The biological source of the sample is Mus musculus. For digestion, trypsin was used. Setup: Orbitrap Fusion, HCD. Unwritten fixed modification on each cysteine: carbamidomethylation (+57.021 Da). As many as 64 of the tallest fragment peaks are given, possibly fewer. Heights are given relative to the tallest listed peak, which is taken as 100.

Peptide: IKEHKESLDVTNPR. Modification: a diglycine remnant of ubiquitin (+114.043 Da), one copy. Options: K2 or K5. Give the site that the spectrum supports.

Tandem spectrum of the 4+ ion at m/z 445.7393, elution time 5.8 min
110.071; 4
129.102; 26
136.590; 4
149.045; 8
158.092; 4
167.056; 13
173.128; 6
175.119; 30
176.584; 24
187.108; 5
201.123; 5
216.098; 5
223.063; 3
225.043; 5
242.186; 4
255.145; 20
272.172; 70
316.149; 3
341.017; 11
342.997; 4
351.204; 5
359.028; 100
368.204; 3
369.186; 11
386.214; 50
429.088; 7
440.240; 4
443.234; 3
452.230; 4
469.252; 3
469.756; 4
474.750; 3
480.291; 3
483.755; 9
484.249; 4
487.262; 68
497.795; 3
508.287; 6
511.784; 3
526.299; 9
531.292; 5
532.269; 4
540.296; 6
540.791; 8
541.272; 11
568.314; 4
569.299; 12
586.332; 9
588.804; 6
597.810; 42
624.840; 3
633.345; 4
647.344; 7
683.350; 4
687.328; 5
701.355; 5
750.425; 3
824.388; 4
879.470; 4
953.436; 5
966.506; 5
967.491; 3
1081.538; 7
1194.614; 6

The modified residue is K5: IKEHK[GG]ESLDVTNPR. On the basis of b2 at 242.186 and b4 at 508.287, the site that fits is K5, not K2.

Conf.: 95%
Peak labels: y2 at 272.172 | y4 at 487.262 | y3 at 386.214 | b9(2+) at 597.810 | y1 at 175.119 | y2-17 at 255.145 | y5-17 at 569.299 | y3-17 at 369.186 | b7(2+) at 483.755 | y5 at 586.332 | b10(2+) at 647.344 | b8(2+) at 540.296 | b9 at 1194.614 | b4 at 508.287 | int. SL-28 at 173.128 | b9-18(2+) at 588.804 | b7 at 966.506 | y6 at 701.355 | int. TN at 216.098 | int. SL at 201.123 | b8-18(2+) at 531.292 | b6 at 879.470 | b6(2+) at 440.240 | y6-18 at 683.350 | H immonium at 110.071 | y2(2+) at 136.590 | b2 at 242.186 | y1-17 at 158.092 | int. SLD at 316.149 | b7-18(2+) at 474.750 | b5 at 750.425 | y4-18 at 469.252 | y3-18 at 368.204 | a4 at 480.291